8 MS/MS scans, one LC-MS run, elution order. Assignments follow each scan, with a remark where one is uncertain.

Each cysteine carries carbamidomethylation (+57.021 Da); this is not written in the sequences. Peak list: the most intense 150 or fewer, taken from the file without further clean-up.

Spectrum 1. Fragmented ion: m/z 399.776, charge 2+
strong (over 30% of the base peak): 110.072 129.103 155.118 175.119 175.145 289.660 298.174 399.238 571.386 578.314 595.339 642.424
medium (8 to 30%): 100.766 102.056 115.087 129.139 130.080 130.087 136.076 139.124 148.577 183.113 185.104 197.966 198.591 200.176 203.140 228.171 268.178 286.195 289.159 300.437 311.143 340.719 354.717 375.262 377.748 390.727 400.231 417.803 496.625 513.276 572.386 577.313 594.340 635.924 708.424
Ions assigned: no ion series assigned
Candidate: unidentified
Precursor neutral mass: 797.537 Da

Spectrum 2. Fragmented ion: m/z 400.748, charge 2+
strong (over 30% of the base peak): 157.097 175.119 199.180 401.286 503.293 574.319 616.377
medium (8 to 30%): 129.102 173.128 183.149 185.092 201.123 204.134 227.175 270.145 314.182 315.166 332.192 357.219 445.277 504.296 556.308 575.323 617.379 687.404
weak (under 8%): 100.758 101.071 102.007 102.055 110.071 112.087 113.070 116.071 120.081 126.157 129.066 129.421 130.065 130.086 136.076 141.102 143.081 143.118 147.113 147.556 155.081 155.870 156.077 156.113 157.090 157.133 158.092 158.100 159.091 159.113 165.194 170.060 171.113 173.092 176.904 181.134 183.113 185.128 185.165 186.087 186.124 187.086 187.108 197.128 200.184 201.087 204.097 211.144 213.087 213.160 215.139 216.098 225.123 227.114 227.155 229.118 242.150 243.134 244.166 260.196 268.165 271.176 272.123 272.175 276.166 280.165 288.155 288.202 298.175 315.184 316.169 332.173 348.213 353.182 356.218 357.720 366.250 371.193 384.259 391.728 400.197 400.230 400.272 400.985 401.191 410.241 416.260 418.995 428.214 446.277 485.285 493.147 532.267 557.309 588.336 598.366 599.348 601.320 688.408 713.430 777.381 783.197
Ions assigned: 147.113 y1 | 204.134 y2 | 332.192 y3 | 445.277 y4 | 574.319 y5 | 687.404 y6 | 227.175 b2 | 356.218 b3 | 129.102 y1-H2O | 130.086 y1-NH3 | 186.124 y2-H2O | 187.108 y2-NH3 | 314.182 y3-H2O | 315.166 y3-NH3 | 556.308 y5-H2O | 199.180 a2 | 353.182 internal-EIQ-H2O | 371.193 internal-EIQ | 428.214 internal-EIQG | 101.071 immonium Q | 102.055 immonium E | 200.184 a2 M+1 | 315.184 y3-H2O M+1 | 316.169 y3-NH3 M+1 | 446.277 y4 M+1 | 557.309 y5-H2O M+1 | 575.323 y5 M+1 | 688.408 y6 M+1
Candidate: LLEIQGK
Posterior probability: 50%
Runners-up: LIEIQGK, 50%
Precursor neutral mass: 799.481 Da
Another precursor seems to contribute: SPLSQLR (2+), giving 175.119 y1 | 185.092 b2 | 288.202 y2 | 298.175 b3 | 416.260 y3 | 503.293 y4 | 616.377 y5 | 713.430 y6

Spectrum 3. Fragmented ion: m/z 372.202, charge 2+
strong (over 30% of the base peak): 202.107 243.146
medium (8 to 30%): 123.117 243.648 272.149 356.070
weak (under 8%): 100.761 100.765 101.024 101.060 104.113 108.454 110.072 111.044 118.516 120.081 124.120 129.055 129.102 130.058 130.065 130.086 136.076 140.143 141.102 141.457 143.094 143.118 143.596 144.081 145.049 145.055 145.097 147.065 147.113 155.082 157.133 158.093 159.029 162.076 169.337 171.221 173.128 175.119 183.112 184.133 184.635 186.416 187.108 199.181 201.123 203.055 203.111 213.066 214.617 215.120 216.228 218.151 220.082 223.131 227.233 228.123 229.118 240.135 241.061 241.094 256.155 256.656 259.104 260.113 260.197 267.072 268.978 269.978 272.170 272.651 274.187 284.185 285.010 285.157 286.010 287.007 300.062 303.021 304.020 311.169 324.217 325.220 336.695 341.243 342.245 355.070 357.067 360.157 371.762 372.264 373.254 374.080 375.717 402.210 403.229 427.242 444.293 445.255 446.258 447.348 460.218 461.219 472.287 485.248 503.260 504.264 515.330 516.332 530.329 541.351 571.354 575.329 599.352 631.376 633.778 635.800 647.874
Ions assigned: no ion series assigned
Candidate: unassigned
Precursor neutral mass: 742.389 Da

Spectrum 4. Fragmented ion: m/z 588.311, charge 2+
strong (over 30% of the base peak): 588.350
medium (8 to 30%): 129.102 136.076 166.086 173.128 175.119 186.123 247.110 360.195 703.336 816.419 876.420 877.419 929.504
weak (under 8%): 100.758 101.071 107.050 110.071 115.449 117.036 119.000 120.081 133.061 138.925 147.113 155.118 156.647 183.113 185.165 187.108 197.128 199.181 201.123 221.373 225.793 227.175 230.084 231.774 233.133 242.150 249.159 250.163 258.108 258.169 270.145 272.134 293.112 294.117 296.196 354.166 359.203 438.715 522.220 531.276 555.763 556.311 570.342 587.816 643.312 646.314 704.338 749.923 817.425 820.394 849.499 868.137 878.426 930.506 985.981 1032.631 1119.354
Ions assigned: 175.119 y1 | 359.203 y3 | 646.314 y6 | 703.336 y7 | 816.419 y8 | 929.504 y9 | 247.110 b2 | 360.195 b3 | 183.113 b2-CH4SO | 296.196 b3-CH4SO | 556.311 parent-CH4SO^2+ | 704.338 y7 M+1 | 817.425 y8 M+1 | 930.506 y9 M+1
Candidate: VM[+15.9949]LLGSAEPSR
Posterior probability: 90%
Runners-up: none in contention
Calculated monoisotopic mass: 1174.6016 Da | Bond coverage: 6 of 10 | Precursor neutral mass: 1174.607 Da | Residues the ladder does not order: V1-M2, S6-E8, P9-S10

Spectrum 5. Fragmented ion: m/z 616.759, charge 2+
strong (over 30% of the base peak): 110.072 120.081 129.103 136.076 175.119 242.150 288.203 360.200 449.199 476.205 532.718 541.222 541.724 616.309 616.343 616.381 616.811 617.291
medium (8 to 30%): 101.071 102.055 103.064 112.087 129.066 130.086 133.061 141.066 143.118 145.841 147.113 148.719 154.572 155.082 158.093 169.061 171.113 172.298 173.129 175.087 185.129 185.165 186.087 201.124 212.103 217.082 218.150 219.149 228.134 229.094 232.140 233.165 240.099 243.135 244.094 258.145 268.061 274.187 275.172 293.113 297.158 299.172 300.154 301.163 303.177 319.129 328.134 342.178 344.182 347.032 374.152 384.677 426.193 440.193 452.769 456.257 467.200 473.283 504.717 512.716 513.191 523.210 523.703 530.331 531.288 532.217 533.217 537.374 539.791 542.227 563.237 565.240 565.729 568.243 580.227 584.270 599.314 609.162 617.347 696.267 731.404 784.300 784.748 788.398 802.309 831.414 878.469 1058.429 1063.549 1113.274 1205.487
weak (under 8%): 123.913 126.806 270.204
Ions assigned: no ion series assigned
Candidate: no confident match
Precursor neutral mass: 1231.503 Da

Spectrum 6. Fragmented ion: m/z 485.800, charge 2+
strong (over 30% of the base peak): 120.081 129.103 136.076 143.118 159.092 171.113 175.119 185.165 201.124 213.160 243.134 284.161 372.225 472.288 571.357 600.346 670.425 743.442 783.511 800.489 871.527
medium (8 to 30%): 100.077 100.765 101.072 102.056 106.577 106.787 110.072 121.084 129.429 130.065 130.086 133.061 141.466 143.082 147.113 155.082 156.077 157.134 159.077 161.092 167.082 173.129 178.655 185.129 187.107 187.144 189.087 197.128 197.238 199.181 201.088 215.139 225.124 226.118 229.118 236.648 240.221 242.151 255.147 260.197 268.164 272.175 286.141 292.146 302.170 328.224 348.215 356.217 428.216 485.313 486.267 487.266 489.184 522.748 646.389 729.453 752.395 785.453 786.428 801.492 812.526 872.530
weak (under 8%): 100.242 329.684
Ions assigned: 147.113 y1 | 260.197 y2 | 729.453 y6 | 800.489 y7 | 871.527 y8 | 171.113 b2 | 242.151 b3 | 129.103 y1-H2O | 130.086 y1-NH3 | 143.118 a2 | 101.072 immonium Q | 801.492 y7 M+1 | 872.530 y8 M+1
Candidate: VAADLQILK
Posterior probability: 75%
Runners-up: none in contention
Precursor neutral mass: 969.585 Da
Another precursor seems to contribute: TSLVVPSIR (2+), giving 175.119 y1 | 189.087 b2 | 302.170 b3 | 472.288 y4 | 571.357 y5 | 670.425 y6 | 783.511 y7

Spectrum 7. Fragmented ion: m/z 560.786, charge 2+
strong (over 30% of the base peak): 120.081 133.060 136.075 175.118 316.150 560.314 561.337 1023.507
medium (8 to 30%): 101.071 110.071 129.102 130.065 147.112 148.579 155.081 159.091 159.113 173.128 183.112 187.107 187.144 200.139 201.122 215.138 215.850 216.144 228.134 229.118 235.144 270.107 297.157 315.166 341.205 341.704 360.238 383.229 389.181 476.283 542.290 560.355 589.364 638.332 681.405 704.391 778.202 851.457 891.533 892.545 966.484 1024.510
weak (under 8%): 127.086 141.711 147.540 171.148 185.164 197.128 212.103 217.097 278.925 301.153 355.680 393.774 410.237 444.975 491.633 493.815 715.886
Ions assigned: no ion series assigned
Candidate: not identified
Precursor neutral mass: 1119.557 Da

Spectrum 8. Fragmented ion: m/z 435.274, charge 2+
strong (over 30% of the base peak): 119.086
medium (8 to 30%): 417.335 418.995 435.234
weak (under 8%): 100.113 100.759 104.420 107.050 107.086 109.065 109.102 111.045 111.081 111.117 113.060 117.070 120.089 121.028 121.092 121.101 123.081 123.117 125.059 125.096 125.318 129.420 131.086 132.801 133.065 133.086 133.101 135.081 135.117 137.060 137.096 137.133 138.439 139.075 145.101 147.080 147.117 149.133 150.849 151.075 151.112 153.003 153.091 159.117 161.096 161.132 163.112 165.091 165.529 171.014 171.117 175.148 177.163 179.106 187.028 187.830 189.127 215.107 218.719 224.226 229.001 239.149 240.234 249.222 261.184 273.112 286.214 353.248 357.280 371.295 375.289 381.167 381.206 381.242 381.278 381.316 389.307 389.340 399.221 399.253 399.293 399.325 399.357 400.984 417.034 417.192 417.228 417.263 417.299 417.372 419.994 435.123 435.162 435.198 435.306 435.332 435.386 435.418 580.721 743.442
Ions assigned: no ion series assigned
Candidate: no peptide assigned
Precursor neutral mass: 868.533 Da

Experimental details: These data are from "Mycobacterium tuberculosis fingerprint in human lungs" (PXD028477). The study covers Homo sapiens and Mycobacterium tuberculosis H37Rv. Recorded for this sample: material: exhaled breath condensate; extract: total protein, trypsin digest. Cleaved with trypsin. Mass spectrometer: Q Exactive HF-X.